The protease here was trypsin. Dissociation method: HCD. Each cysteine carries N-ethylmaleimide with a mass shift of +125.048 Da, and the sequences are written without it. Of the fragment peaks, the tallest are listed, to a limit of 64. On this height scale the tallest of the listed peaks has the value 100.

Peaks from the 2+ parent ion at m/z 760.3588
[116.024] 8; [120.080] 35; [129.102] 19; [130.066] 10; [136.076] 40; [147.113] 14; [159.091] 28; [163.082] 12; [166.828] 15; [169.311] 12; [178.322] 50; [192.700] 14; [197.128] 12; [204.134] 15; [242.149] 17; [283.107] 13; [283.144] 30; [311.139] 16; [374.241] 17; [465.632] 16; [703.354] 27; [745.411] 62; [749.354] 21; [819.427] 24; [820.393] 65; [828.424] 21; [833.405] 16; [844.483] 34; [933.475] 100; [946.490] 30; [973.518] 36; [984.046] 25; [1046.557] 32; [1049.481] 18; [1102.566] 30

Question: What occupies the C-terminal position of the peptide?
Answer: K = lysine.

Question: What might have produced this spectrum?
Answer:
  GTSCILADEMGLGK 0.99

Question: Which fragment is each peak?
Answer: y1-H2O 129.102, y1 147.113, y2 204.134, y4 374.241, y7 749.354, y8 820.393, y9 933.475, y10 1046.557

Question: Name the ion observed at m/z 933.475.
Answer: At m/z 933.475 the ion is y9, which denotes the last 9 residues (LADEMGLGK), charge 1+.

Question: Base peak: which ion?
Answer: mz=933.475; ion=y9; description=the last 9 residues (LADEMGLGK), charge 1+